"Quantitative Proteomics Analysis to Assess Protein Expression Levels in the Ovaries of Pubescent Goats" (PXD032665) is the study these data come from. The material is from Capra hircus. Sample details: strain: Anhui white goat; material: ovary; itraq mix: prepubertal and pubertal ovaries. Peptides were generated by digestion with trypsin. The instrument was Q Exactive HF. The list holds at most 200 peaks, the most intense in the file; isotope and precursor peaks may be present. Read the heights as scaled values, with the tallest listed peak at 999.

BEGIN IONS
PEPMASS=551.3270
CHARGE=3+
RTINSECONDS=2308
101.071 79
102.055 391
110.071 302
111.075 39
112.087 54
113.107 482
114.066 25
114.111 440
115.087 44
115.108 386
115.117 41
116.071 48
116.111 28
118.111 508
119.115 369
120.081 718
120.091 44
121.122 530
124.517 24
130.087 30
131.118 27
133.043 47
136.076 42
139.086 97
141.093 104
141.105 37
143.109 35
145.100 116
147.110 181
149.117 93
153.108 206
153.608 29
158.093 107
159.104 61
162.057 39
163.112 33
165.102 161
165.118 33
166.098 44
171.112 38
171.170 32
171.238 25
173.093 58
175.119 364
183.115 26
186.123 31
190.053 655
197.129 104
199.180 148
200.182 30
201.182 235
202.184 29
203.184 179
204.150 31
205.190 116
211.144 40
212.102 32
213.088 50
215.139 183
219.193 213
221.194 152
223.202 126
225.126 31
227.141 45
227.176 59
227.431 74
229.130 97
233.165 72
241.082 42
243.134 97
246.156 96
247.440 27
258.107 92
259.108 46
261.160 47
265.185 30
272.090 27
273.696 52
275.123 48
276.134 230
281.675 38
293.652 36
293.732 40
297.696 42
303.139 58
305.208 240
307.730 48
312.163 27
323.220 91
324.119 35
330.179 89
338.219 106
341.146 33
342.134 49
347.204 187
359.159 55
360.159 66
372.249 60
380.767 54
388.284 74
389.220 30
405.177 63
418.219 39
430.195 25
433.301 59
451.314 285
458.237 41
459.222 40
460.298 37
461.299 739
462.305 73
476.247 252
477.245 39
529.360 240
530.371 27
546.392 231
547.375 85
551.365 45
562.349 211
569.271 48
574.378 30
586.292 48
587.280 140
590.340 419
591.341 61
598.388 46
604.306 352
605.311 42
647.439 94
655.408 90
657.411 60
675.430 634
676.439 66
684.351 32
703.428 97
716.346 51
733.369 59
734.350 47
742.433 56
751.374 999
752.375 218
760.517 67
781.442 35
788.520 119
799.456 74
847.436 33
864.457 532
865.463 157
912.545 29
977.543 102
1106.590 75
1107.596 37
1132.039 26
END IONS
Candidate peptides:
  LK[iTRAQ8plex]ELIFQETAR	0.99
Formula: C68[13C]7H126N19[15N]O21
Calculated monoisotopic mass: 1650.9612 Da
Precursor error: -1.2 ppm
Bond coverage: 9 of 10
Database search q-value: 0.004
Order not fixed by the main ion series: L1-K2
Matched peaks: immonium Q = 101.071, immonium E = 102.055, immonium R-NH3 = 112.087, tag reporter = 113.107, tag reporter = 114.111, tag reporter = 115.108, tag reporter = 115.117, tag reporter = 116.111, tag reporter = 118.111, tag reporter = 119.115, tag reporter = 121.122, y1-NH3+ = 158.093, y3-H2O++ = 165.102, y1+ = 175.119, y2-NH3+ = 229.130, y2+ = 246.156, b2-NH3++ = 265.185, y5-H2O++ = 293.652, y3-NH3+ = 330.179, b3++ = 338.219, int. QET-H2O = 341.146, y3+ = 347.204, int. QET = 359.159, int. IFQ = 389.220, int. FQE = 405.177, int. QETA = 430.195, y4-H2O+ = 458.237, y4-NH3+ = 459.222, y4+ = 476.247, b2-NH3+ = 529.360, b2+ = 546.392, y5-H2O+ = 586.292, y5-NH3+ = 587.280, y5+ = 604.306, y5+ isotope = 605.311, a3+ = 647.439, b3+ = 675.430, b3+ isotope = 676.439, y6-H2O+ = 733.369, y6-NH3+ = 734.350, y6+ = 751.374, y6+ isotope = 752.375, b4+ = 788.520, y7-NH3+ = 847.436, y7+ = 864.457, y7+ isotope = 865.463, y8+ = 977.543, y9+ = 1106.590, y9+ isotope = 1107.596